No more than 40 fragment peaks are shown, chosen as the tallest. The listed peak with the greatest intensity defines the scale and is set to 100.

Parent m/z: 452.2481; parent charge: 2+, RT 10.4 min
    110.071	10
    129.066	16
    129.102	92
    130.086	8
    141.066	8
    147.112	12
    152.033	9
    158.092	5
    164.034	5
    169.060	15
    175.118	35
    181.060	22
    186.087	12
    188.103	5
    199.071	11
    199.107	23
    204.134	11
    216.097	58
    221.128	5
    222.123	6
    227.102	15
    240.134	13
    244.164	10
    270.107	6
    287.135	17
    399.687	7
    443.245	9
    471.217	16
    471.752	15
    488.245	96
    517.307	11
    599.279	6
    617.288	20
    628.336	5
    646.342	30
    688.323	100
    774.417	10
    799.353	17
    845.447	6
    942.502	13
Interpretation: EKETQLR (high, 95%)
Chemical formula: C37H66N12O14 | Calculated mass: 902.4821 Da | Intensity explained: 29% | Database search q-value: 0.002 | Source protein: Calmodulin-regulated spectrin-associated protein 2 (CAMSAP2, Q08AD1)
Labelled peaks:
175.118	y1+
517.307	y4+
646.342	y5+
488.245	b4+
158.092	y1-NH3+
628.336	y5-H2O+
240.134	b2-H2O+
471.217	b4-NH3+
599.279	b5-NH3+
443.245	prec-H2O++

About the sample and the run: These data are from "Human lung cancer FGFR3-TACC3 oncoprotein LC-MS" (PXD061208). The specimen is from Homo sapiens. Sample details: strain: A549; material: cell lysate immunoprecipitate; genotype: FGFR3 overexpression; extract: anti-FLAG immunoprecipitation. Proteolytic enzyme: trypsin. Precursors were fragmented using HCD; instrument: Orbitrap Exploris 480.